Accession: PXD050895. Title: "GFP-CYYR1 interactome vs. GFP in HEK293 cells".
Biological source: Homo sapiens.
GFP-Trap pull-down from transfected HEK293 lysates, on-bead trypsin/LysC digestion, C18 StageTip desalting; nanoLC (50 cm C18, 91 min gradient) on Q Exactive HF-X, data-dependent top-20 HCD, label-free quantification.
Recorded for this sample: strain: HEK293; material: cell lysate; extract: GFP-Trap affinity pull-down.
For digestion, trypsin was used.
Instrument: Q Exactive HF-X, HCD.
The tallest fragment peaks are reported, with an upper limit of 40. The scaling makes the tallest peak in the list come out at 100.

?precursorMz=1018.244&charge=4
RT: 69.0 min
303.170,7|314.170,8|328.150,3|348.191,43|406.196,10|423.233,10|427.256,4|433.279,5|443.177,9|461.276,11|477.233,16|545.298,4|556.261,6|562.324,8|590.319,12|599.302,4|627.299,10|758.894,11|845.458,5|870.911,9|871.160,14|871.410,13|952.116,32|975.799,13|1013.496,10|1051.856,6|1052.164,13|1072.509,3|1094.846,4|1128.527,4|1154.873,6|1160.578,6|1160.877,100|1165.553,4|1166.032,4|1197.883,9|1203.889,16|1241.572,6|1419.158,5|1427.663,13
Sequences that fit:
- ALYLEPTEDLAPAQEVGEAPSQEDERSALDVASEQRR: 90%
Molecular formula: C171H273N49O66
Theoretical neutral mass: 4068.9512 Da
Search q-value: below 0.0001
Source protein: Myotubularin-related protein 5 (SBF1, O95248)
Protein's organism: Homo sapiens
Peak identities:
internal-EPT: 328.150
b3: 348.191
internal-YLE: 406.196
y7 2+: 423.233
a4: 433.279
internal-PTED: 443.177
b4: 461.276
internal-PTEDL: 556.261
a5: 562.324
b5: 590.319
internal-PTEDLA: 627.299
y13 2+: 758.894
y7: 845.458
y26 3+: 952.116
y27 3+: 975.799
y28 3+: 1013.496
y29 3+: 1051.856
y19 2+: 1072.509
y30 3+: 1094.846
y31 3+: 1128.527
y32 3+: 1160.877
y21 2+: 1165.553
y33 3+: 1203.889
y34 3+: 1241.572
y26-NH3 2+: 1419.158
y26 2+: 1427.663